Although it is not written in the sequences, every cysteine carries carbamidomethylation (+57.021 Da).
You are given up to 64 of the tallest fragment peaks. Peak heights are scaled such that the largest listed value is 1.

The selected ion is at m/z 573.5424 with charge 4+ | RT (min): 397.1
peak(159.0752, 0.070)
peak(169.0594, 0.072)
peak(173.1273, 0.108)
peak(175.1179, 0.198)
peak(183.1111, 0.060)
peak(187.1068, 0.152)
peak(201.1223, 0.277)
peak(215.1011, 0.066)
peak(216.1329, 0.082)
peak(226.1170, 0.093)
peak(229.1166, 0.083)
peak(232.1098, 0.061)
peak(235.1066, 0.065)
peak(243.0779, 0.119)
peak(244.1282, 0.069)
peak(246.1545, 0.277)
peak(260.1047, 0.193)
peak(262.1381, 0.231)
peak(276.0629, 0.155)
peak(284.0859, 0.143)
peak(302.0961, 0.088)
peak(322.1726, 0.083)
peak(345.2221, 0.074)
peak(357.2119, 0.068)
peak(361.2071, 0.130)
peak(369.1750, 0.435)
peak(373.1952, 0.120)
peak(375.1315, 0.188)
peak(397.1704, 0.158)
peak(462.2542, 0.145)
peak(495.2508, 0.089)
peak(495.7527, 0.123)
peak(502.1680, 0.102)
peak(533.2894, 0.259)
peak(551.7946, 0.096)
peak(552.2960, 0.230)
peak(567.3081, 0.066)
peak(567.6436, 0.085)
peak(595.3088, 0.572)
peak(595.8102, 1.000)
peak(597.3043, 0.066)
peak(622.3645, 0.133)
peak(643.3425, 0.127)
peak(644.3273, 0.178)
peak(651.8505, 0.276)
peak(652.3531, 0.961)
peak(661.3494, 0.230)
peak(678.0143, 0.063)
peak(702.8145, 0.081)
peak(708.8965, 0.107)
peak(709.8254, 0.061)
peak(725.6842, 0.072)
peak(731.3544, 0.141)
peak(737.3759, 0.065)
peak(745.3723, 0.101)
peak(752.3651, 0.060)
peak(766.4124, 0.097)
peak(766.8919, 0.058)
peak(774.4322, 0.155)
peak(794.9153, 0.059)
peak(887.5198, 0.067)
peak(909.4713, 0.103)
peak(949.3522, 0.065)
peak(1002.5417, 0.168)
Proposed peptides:
1. VCDVSKEDDIKDLIQATVDK (prob. 99%)
Modified residues: only the fixed ones
Monoisotopic mass: 2290.1362 Da
Explained intensity: 26%
Bonds covered: 13 of 19
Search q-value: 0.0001
Precursor neutral mass: 2290.140 Da
Residues the ladder does not order: S5-D9, I10-K11, D19-K20
Matched peaks:
232.1098 → a_2
244.1282 → y_2-H2O
260.1047 → b_2
262.1381 → y_2
322.1726 → y_6-H2O 2+
357.2119 → internal-DIK
361.2071 → y_3
375.1315 → b_3
462.2542 → y_4
533.2894 → y_5
622.3645 → y_11 2+
643.3425 → y_6-H2O
661.3494 → y_6
678.0143 → y_18 3+
702.8145 → b_12 2+
731.3544 → y_19 3+
774.4322 → y_7
887.5198 → y_8
909.4713 → y_16 2+
1002.5417 → y_9

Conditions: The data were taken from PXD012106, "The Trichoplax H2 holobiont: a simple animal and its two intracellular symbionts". The biological source of the sample is Trichoplax sp. H2. Metaproteomics of whole Trichoplax H2 animals hosting two intracellular bacterial symbionts. Pooled samples of 10 or 30 individuals were analysed to characterise symbiont physiology. No experimental contrast between conditions is designed. The sample: material: whole animals. Enzyme: trypsin. Setup: Q Exactive, HCD.